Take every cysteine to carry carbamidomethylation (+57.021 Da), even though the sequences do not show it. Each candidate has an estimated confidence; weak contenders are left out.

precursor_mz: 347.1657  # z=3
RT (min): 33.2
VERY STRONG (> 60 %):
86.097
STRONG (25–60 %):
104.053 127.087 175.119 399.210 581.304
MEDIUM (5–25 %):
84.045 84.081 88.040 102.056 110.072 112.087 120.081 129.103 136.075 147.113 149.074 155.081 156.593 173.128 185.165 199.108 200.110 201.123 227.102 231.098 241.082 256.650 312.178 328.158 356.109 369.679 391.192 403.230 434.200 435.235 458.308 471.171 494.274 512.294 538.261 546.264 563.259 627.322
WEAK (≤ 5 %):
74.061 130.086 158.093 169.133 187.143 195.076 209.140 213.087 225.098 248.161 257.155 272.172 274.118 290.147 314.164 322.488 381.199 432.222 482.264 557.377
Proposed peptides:
- GPEEDLSHR (very high)
Modified residues: none; Molecular formula: C42H66N14O17; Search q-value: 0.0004; From protein: Putative divalent cation/proton antiporter TMEM165 (Tmem165, P52875); Protein positions: 34-42; Neutral mass: 1038.475 Da
Fragment annotation:
84.045  Imm-E-H2O
86.097  Imm-L/I
88.040  Imm-D
102.056  Imm-E
110.072  Imm-H
112.087  Imm-R-NH3
127.087  a2+
155.081  b2+
156.593  y2++
158.093  y1-NH3+
173.128  int(LS-CO)
175.119  y1+
199.108  int(PE-CO)
200.110  y3++
201.123  int(LS)
225.098  int(SH)
227.102  int(PE)
256.650  y4++
312.178  y2+
314.164  y5++
328.158  y8+++
369.679  y6-H2O++
381.199  y3-H2O+
399.210  y3+
434.200  y7-H2O++
471.171  int(PEED)
512.294  y4+
627.322  y5+

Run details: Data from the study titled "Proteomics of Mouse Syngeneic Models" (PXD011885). The biological material was derived from Mus musculus. Conditions of this sample: strain: 4T1; tumor type: breast cancer; extract: membrane-enriched fraction. Proteins were cut into peptides with trypsin. The spectra come from Q Exactive, and fragmentation was by HCD.